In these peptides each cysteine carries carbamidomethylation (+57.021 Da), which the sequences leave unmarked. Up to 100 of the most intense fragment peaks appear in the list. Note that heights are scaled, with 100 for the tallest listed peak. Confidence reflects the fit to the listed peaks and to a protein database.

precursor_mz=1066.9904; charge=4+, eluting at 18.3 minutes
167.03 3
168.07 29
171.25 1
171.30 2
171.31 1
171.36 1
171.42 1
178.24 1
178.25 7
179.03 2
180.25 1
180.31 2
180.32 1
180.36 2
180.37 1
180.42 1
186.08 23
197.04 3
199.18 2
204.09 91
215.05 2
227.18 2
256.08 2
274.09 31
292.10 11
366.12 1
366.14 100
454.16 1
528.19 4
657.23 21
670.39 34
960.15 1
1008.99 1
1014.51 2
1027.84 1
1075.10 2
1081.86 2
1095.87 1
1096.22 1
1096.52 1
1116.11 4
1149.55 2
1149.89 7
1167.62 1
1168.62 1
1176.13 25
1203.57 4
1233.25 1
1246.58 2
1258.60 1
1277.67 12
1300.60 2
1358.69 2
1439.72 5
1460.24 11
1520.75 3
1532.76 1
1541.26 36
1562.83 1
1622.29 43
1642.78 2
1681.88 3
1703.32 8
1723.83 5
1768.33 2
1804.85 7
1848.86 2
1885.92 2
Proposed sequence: no reliable match
Measured neutral mass: 4263.932 Da

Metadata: The material is from Homo sapiens. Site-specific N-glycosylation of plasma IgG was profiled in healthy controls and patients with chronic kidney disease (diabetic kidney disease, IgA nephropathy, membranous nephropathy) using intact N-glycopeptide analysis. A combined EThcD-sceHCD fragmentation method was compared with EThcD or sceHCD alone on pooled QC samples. Conditions of this sample: material: blood plasma IgG; clinical group: healthy control. Proteolysis was carried out with trypsin. Run on Orbitrap Fusion Lumos, fragmented with HCD.